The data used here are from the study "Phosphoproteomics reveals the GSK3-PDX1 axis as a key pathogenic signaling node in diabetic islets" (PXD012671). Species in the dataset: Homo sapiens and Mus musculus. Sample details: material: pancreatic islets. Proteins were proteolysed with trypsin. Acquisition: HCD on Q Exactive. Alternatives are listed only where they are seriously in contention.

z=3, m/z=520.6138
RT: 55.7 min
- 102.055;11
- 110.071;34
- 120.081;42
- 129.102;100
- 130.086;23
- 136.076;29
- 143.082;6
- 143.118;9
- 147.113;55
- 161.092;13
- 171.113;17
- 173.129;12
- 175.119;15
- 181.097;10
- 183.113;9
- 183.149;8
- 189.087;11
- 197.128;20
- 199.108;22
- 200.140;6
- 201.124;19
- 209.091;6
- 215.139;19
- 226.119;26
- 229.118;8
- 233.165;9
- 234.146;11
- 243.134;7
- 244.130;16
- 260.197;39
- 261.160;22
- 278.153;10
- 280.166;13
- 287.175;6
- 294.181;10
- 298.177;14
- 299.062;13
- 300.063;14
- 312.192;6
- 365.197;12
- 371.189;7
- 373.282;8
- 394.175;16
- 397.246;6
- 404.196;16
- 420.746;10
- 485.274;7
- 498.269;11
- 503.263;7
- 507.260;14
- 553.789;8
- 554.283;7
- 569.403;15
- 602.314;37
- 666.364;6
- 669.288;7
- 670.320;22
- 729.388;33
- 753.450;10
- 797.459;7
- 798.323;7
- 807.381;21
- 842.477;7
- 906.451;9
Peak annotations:
y(1): 147.113
y(2): 234.146
y(3): 394.175
y(4): 507.260
y(5): 670.320
y(6): 807.381
y(6)++: 404.196
y(7): 906.451
y(8)++: 503.263
y(9)++: 553.789
y(10)++: 602.314
y(11)++: 666.364
b(2): 229.118
b(7): 753.450
y(1)-H2O: 129.102
y(1)-NH3: 130.086
a(2): 201.124
PTV-H2O internal: 280.166
PTV internal: 298.177
PTVV internal: 397.246
immonium H: 110.071
immonium Y: 136.076
Matches: {"LDKPTVVHYLC(+57.02)SK": "99%"}
Mods: carbamidomethylation on C11; Chemical formula: C70H114N18O20S; Intensity explained: 46%; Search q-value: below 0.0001; Species: Homo sapiens; Neutral mass: 1558.820 Da; Residues the ladder does not order: L1-D2